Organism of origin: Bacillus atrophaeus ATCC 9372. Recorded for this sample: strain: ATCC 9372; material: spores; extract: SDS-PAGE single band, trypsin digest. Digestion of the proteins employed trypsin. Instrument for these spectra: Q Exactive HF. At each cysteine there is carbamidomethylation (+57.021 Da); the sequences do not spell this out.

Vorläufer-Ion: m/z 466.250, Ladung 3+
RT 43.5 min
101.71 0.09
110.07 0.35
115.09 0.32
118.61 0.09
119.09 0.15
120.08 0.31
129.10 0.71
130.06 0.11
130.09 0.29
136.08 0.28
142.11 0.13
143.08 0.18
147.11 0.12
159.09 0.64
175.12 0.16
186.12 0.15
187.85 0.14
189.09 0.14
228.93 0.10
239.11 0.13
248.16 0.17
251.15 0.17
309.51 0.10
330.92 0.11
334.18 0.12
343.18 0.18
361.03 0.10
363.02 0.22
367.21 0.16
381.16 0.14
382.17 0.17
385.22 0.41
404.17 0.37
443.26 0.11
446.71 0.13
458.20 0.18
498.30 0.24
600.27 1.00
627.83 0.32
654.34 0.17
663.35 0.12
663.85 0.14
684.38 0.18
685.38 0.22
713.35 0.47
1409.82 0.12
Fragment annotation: 147.11 -> y1 +K; 248.16 -> y2 +T; 385.22 -> y3 +H; 498.30 -> y4 +L; 684.38 -> y5 +W; 627.83 -> y10(2+); 663.35 -> y11(2+) +A; 143.08 -> b2 +AA; 600.27 -> b6; 713.35 -> b7 +I; 129.10 -> y1-H2O; 130.09 -> y1-NH3; 367.21 -> y3-H2O; 334.18 -> y5-NH3(2+); 654.34 -> y11-H2O(2+); 115.09 -> a2; 186.12 -> a3; 239.11 -> int. HT; 251.15 -> int. LH; 458.20 -> int. ARDD; 110.07 -> imm(H); 159.09 -> imm(W); 663.85 -> y11(2+) iso1
Proposed sequence: AAARDDIWLHTK (confidence 99%)
Molecular formula: C62H97N19O18
Theoretical neutral mass: 1395.7259 Da
Matched intensity: 65%
Bond coverage: 8 of 11
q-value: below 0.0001
Precursor neutral mass: 1395.728 Da